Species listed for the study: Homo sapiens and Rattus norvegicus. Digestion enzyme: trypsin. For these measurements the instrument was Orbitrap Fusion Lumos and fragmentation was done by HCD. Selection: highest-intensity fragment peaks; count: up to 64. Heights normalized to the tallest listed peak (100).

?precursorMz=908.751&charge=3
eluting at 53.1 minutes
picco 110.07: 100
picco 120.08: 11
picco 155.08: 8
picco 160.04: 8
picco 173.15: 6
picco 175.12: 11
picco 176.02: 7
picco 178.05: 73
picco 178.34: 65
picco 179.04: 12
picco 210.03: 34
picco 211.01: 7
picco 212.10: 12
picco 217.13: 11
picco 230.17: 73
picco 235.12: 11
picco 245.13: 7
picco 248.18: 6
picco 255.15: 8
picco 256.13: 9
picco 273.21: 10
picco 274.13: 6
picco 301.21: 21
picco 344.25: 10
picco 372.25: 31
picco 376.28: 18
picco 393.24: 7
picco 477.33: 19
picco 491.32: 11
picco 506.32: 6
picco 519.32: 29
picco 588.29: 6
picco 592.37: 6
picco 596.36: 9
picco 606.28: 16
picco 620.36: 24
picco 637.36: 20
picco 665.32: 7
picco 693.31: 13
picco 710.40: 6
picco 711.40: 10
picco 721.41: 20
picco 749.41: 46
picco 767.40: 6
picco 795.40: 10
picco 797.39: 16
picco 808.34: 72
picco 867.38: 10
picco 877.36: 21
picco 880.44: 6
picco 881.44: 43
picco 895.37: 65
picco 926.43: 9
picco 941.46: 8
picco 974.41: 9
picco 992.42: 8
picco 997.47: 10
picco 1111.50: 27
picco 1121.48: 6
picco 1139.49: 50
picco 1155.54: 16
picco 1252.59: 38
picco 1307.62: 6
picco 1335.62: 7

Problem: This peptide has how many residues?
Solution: It contains 20 residues.

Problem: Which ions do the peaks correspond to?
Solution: 376.28 (y1); 477.33 (y2); 637.36 (y3); 797.39 (y4); 926.43 (y5); 997.47 (y6); 1155.54 (y8); 1252.59 (y9); 606.28 (b3); 693.31 (b4); 808.34 (b5); 895.37 (b6); 992.42 (b7); 1139.49 (b8); 1335.62 (b10); 877.36 (b6-H2O); 974.41 (b7-H2O); 1121.48 (b8-H2O); 665.32 (a4); 867.38 (a6); 1111.50 (a8); 1307.62 (a10); 155.08 (internal-PG); 217.13 (internal-PF-CO); 235.12 (internal-HP); 245.13 (internal-PF); 256.13 (internal-PGT); 110.07 (imm H); 120.08 (imm F); 230.17 (whole tag)

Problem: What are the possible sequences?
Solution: (tmt)-SC(cam)ESN(deam)SPFPVHPGTAEC(cam)C(cam)TK(tmt)
Confidence: very high
Not ruled out: n/a

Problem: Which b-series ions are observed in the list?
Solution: b3, b4, b5, b6, b7, b8 and b10.

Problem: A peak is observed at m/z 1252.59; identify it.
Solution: The identity of the m/z 1252.59 peak is y9: the last 9 residues (PGTAECCTK), charge 1+.

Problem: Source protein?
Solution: Vitamin D-binding protein (GC, P02774, Homo sapiens), residues 95 to 114.